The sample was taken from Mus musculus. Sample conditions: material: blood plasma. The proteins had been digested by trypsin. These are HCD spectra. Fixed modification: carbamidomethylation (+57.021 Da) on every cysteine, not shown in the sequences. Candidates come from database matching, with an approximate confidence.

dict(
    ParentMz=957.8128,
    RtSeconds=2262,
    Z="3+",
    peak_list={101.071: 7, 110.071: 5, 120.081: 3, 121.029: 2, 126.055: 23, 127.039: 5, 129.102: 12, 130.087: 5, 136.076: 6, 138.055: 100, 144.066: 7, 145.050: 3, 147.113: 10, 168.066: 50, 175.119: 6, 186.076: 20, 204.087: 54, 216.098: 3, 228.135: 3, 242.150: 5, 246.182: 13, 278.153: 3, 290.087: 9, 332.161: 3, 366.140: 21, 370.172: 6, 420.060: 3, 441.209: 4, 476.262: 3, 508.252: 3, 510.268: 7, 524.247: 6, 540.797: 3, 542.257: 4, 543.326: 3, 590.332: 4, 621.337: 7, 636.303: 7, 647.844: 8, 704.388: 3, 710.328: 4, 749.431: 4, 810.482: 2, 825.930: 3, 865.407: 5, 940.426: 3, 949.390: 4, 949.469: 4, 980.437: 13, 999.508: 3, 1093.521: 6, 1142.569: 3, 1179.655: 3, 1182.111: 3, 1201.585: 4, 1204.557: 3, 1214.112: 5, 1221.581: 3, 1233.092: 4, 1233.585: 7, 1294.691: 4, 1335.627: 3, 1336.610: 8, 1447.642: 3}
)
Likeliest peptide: LQEHLKPYAVDLQDQIN[Deamidated]TQTQEMK
Probability correct: 0.98
Mods: deamidation on N17
Elemental formula: C124H199N33O43S
Protein: Apolipoprotein A-IV (Apoa4, P06728)
Position in protein: 131-154
Organism: Mus musculus
Neutral mass: 2870.417 Da
Order not shown by the fragments: L1-Q2, E3-H4, P7-A9, T18-Q19, T20-E22
Explained peaks: 980.44 y_8; 129.10 y_1-H2O; 147.11 y_1; 647.84 b_11^2; 1336.61 y_11; 101.07 Imm-Q; 636.30 y_5; 621.34 b_5; 136.08 Imm-Y; 1093.52 y_9; 110.07 Imm-H; 130.09 y_1-NH3; 865.41 y_7; 242.15 b_2; 590.33 b_10^2; 749.43 b_6; 1294.69 b_11; 1179.66 b_10; 1204.56 y_10-NH3; 704.39 b_12^2; 825.93 b_14^2; 508.25 b_4; 1447.64 y_12-NH3; 540.80 b_9^2; 332.16 internal-PYA; 278.15 y_2; 1221.58 y_10